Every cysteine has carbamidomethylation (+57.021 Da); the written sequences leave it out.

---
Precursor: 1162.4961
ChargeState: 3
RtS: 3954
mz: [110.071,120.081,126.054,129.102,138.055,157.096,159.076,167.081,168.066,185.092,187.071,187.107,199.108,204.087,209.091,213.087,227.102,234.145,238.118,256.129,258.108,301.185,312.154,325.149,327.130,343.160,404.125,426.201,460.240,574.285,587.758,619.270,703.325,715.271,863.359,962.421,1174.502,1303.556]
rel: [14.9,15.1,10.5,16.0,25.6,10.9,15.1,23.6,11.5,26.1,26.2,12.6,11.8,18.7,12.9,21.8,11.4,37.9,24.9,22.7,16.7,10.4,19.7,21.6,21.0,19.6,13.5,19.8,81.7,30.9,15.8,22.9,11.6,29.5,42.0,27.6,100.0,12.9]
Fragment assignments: F immonium = 120.08, y1-H2O = 129.10, int PS-CO = 157.10, a2 = 159.08, int PS-H2O = 167.08, int PS = 185.09, b2 = 187.07, int SV = 187.11, int TP = 199.11, int EP-H2O = 209.09, int PD = 213.09, int EP = 227.10, y2 = 234.15, int PSA-H2O = 238.12, int PSA = 256.13, b3 = 258.11, int PDV = 312.15, b4-H2O = 327.13, y6-H2O²⁺ = 343.16, int CEN = 404.13, b5-H2O = 426.20, y4 = 460.24, y5 = 574.29, y10²⁺ = 587.76, int PSASFE = 619.27, y6 = 703.33, int PDVCEN = 715.27, y7 = 863.36, y8 = 962.42, y10 = 1174.50, y11 = 1303.56
Top candidate: GEASVTNDNQSESSVSTPSASFEPDVCENPESK - 90%
Bond coverage: 10 of 32 | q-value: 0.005 | From protein: UBX domain-containing protein 4 (Ubxn4, Q8VCH8) | Position in protein: 117-149

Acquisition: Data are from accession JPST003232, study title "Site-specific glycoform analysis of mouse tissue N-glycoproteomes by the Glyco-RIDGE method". Species: Mus musculus. Tissue proteins digested, glycopeptides enriched and desialylated (sialidase), optionally fractionated on ODS; analysed on monolithic column nanoLC with LTQ Orbitrap Velos, data-dependent HCD. The sample: material: stomach. Proteins were cut into peptides with trypsin. Instrument for these spectra: LTQ Orbitrap Velos.